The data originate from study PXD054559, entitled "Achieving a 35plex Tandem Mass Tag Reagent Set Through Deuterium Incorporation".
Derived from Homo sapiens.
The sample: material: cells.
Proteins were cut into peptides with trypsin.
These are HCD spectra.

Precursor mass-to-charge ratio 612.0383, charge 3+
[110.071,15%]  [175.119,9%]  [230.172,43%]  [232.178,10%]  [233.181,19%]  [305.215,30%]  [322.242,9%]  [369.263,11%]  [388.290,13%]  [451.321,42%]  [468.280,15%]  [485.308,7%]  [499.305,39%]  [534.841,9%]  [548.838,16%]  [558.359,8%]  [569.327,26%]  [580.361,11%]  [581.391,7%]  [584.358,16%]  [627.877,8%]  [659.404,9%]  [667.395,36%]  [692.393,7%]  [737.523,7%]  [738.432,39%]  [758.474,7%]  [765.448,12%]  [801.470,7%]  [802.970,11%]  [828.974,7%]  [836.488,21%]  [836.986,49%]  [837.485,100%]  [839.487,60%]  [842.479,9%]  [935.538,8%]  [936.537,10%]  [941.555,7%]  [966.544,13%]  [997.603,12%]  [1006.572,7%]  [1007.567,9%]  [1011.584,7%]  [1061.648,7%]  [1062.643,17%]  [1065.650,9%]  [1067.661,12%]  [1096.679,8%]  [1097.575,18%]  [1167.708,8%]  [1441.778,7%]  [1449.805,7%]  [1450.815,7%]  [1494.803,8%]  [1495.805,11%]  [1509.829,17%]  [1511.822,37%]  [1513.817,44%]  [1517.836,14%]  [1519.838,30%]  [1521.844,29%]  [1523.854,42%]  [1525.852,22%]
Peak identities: y1 = 451.321; y2 = 580.361; y3 = 667.395; y4 = 738.432; y6 = 966.544; y7 = 1097.575; b1 = 737.523; b1++ = 369.263; b3 = 997.603; b3++ = 499.305; b4 = 1096.679; b4++ = 548.838; b5 = 1167.708; b5++ = 584.358; b6++ = 627.877; b7++ = 692.393; tag ion = 305.215
Plausible peptides:
- (tmtpro)-K(tmtpro)MEVASEK(tmtpro), 0.99
Precursor mass error: +4.3 ppm | Share of listed intensity explained: 28% | Bond coverage: 7 of 7 | Organism: Homo sapiens | Neutral mass: 1833.093 Da | Order not fixed by the main ion series: none